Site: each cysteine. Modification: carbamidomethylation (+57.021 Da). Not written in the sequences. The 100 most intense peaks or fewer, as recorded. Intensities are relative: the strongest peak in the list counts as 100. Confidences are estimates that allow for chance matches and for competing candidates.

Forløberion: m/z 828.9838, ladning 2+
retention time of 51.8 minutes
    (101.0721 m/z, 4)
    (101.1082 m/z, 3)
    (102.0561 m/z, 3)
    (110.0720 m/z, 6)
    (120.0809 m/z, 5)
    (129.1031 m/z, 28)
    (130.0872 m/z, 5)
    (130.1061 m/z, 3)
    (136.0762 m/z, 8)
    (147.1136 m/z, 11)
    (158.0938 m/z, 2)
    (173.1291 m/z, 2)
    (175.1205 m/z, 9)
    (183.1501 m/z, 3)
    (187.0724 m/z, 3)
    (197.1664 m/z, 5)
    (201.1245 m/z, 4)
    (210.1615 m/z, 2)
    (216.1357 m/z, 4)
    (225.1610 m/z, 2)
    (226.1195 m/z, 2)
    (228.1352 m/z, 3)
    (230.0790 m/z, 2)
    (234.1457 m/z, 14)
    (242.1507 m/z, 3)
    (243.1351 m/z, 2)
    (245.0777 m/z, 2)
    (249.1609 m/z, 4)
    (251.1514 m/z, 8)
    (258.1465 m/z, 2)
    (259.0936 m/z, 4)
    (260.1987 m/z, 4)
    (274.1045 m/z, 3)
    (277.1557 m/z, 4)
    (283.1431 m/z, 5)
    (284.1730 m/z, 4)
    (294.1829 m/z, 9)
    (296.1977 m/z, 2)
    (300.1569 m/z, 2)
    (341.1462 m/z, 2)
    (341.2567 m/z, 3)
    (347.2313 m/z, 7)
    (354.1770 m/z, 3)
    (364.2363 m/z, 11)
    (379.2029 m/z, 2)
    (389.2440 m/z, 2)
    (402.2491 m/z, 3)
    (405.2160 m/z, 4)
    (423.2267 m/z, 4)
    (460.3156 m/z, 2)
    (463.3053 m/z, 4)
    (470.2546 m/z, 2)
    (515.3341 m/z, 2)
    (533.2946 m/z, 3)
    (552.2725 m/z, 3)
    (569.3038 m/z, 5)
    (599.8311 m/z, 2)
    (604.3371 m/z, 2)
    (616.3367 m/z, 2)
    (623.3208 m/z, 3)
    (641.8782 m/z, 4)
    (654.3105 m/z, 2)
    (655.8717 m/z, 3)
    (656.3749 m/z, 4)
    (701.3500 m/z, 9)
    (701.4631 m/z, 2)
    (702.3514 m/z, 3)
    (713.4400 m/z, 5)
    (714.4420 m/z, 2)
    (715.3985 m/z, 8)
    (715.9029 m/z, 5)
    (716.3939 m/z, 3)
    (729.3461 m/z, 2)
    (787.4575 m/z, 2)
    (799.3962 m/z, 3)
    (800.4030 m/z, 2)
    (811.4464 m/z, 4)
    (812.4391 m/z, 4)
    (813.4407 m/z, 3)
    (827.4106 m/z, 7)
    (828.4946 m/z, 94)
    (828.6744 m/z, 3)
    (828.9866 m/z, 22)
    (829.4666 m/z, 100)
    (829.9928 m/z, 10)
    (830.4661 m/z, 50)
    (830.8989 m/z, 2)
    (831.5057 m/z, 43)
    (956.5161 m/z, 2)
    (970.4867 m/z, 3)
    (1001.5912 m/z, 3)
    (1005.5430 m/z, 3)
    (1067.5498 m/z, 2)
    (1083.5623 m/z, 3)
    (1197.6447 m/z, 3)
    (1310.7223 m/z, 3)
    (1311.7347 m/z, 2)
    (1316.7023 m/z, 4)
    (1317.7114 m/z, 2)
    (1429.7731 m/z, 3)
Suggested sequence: KVLGEEGKDIQIISK, probability 0.99
PTMs: none
Monoisotopic mass: 1655.9458 Da
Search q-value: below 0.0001
Source protein: Pyruvate kinase (CDC19, P46614)
Protein positions: 230-244
Species: Candida albicans
Order not fixed by the main ion series: K1-V2, G4-E6, G7-D9, I10-Q11
Ions assigned: 147.1136 = y1 +K; 234.1457 = y2 +S; 347.2313 = y3 +I; 460.3156 = y4 +I; 701.4631 = y6 +IQ; 1001.5912 = y9 +GKD; 1316.7023 = y12 +GEE; 1429.7731 = y13 +L; 715.3985 = y13^2+; 341.2567 = b3 +KVL; 656.3749 = b6 +GEE; 956.5161 = b9 +GKD; 1197.6447 = b11 +IQ; 1310.7223 = b12 +I; 655.8717 = b12^2+; 129.1031 = y1-H2O; 130.0872 = y1-NH3; 216.1357 = y2-H2O; 210.1615 = b2-H2O; 101.1082 = a1; 828.9866 = parent^2+; 300.1569 = LGE internal; 101.0721 = imm Q; 102.0561 = imm E; 130.1061 = y1-H2O isotope; 715.9029 = y13^2+ isotope; 1311.7347 = b12 isotope; 1317.7114 = y12 isotope

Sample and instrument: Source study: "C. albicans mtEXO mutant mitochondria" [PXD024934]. Source organism: Candida albicans. Sample conditions: material: isolated mitochondria; extract: FASP trypsin digest. Enzymatic digestion was performed using trypsin. Instrument and fragmentation method: LTQ Orbitrap Elite, HCD.